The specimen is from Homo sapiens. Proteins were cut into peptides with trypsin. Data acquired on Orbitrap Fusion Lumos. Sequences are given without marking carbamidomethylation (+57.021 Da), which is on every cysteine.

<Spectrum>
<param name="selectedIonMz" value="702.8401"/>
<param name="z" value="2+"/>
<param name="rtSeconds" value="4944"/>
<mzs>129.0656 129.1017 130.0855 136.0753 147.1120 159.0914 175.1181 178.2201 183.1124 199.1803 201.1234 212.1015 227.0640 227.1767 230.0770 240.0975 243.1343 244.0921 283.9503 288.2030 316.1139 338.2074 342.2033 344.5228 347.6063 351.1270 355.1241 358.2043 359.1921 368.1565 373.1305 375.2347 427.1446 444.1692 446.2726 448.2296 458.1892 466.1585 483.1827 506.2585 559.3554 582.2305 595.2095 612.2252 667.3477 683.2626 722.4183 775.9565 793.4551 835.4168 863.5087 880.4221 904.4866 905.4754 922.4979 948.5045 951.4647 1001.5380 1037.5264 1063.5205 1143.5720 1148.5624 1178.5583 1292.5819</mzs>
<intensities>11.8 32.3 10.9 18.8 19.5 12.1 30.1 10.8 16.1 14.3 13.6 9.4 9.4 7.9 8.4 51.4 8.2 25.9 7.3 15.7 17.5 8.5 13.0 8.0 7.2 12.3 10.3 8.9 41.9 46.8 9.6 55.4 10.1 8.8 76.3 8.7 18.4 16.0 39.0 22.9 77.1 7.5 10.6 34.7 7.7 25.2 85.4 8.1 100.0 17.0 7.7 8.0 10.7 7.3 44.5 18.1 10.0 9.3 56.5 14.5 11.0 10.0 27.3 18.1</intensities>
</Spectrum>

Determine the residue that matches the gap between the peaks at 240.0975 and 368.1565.
Taking the difference yields 128.0590, in agreement with glutamine (Q), residue mass 128.0586.

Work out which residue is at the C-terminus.
R (arginine).

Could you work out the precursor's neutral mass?
1403.666 Da, from (m/z − 1.00728) × 2.

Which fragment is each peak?
175.12 y_1 +R, 288.20 y_2 +L, 375.23 y_3 +S, 446.27 y_4 +A, 559.36 y_5 +L, 722.42 y_6 +Y, 793.46 y_7 +A, 922.50 y_8 +E, 1037.53 y_9 +D, 240.10 b_2 +(pyro)-QQ, 368.16 b_3 +Q, 483.18 b_4 +D, 612.23 b_5 +E, 683.26 b_6 +A, 358.20 y_3-NH3, 904.49 y_8-H2O, 905.48 y_8-NH3, 1148.56 y_10-NH3, 351.13 b_3-NH3, 466.16 b_4-NH3, 212.10 a_2, 183.11 internal SL-H2O, 201.12 internal SL, 244.09 internal QD, 316.11 internal DEA, 444.17 internal QDEA, 136.08 Y immonium

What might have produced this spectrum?
(pyro)-QQQDEAYLASLR
Confidence in the match: very strong